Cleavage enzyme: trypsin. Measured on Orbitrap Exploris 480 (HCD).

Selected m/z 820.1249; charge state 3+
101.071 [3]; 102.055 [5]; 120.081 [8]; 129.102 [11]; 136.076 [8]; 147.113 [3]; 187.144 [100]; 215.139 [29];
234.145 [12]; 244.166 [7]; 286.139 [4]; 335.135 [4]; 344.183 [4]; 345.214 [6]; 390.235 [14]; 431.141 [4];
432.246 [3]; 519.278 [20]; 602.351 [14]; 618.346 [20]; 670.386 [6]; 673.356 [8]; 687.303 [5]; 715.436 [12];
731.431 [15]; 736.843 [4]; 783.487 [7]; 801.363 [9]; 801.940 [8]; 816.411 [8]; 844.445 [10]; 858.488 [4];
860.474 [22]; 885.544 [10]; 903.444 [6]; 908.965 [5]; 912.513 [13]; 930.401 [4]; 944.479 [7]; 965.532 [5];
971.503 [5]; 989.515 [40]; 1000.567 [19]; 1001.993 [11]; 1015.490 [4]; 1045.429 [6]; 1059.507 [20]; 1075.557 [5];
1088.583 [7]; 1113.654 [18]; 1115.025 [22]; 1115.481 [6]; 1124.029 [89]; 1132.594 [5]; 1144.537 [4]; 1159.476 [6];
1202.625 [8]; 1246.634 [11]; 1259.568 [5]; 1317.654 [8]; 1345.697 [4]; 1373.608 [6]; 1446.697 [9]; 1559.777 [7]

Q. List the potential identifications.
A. KVVDDIIEYGNVLDGILGISTPK
Certainty: very high, 99%
Other contenders: none close

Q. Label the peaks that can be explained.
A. 1000.567 (y_10); 1113.654 (y_11); 602.351 (y_6); 912.513 (b_8); 715.436 (y_7); 129.102 (y_1-H2O); 1246.634 (b_11); 885.544 (y_9); 673.356 (b_12++); 136.076 (Imm-Y); 244.166 (y_2); 670.386 (b_6); 345.214 (y_3); 1132.594 (b_10); 1075.557 (b_9); 102.055 (Imm-E); 1345.697 (b_12); 432.246 (y_4); 147.113 (y_1)

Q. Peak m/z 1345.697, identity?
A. m/z: 1345.697 | Ion: b_12 | Description: the first 12 residues (KVVDDIIEYGNV), charge 1+

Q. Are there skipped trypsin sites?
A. 1; cleavage was missed after K1.

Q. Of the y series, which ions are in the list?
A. y1, y2, y3, y4, y6, y7, y9, y10 and y11.